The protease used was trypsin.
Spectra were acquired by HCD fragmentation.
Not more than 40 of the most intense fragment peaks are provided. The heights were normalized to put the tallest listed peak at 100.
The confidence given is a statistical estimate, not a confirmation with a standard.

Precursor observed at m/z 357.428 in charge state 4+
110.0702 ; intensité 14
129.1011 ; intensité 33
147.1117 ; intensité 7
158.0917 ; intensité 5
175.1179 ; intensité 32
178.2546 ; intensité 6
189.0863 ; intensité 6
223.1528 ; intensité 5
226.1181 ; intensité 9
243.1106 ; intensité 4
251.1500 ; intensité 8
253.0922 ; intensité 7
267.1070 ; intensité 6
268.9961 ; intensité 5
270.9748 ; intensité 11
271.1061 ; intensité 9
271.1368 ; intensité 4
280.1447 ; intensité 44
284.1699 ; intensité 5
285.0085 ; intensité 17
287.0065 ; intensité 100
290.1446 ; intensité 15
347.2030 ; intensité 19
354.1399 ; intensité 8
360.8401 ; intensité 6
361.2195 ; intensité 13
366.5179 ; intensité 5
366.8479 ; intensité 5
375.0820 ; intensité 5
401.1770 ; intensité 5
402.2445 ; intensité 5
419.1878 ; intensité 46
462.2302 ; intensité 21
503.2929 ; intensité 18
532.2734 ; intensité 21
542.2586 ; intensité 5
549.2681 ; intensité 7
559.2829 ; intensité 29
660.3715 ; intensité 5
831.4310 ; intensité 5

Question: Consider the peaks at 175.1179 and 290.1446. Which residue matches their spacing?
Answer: Here the gap is 115.0267, a match for aspartate (D) with its residue mass of 115.0269.

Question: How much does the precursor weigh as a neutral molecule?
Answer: With 1.00728 as the proton mass, (m/z − 1.00728) × 4 = 1425.683 Da.

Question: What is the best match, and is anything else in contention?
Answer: ITDHEGNKIEDR
Probability: 0.99

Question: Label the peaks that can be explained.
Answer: immonium H = 110.0702, y1-17 = 158.0917, y1 = 175.1179, y2 = 290.1446, int TDH = 354.1399, y9^3 = 366.5179, y3-18 = 401.1770, y3 = 419.1878, y4 = 532.2734, y9^2 = 549.2681, y5 = 660.3715, y7 = 831.4310

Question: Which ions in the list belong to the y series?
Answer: y1, y2, y3, y4, y5, y7 and y9.

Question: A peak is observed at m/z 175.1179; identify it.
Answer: The annotation at m/z 175.1179 is y1, which stands for the last residue (R), charge 1+.